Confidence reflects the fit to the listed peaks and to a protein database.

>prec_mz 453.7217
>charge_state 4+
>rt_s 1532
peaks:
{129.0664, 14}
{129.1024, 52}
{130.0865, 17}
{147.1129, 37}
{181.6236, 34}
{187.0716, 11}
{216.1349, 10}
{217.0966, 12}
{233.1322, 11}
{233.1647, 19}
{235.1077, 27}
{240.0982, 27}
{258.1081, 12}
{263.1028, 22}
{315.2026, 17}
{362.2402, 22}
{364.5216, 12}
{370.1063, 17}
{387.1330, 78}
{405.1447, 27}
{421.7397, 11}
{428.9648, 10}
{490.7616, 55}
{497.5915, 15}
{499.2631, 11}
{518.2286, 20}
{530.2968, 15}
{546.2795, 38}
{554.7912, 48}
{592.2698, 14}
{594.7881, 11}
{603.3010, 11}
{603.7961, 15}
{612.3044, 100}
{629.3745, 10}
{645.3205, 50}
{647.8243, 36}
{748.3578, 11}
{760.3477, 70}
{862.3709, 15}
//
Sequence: EQM[+15.9949]LADQSRPYDSKK (confidence 0.99)
Mods: oxidation on M3
Calculated mass: 1810.8520 Da
Backbone bonds with an ion: 8 of 14
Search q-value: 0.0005
Protein: Unc-54 (WBGene00117763, A0A2A6B7G8)
Location: 20-34
Protein's organism: Pristionchus pacificus
Precursor neutral mass: 1810.858 Da
Order not fixed by the main ion series: E1-Q2, S8-D12, S13-K14
Annotated peaks: 129.1024 y1-H2O, 130.0865 y1-NH3, 147.1129 y1, 181.6236 y3^2, 187.0716 internal AD, 216.1349 internal SK, 240.0982 b2-H2O, 258.1081 b2, 362.2402 y3, 387.1330 b3-H2O, 405.1447 b3, 490.7616 y8^2, 518.2286 b4, 546.2795 y9-NH3^2, 554.7912 y9^2, 603.3010 y10-H2O^2, 603.7961 y10-NH3^2, 612.3044 y10^2, 647.8243 y11^2

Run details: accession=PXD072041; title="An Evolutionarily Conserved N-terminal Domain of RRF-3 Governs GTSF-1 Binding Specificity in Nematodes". Species in the dataset: Caenorhabditis briggsae and Pristionchus pacificus. Proteolysis was carried out with trypsin. Measured on Q Exactive Plus (HCD).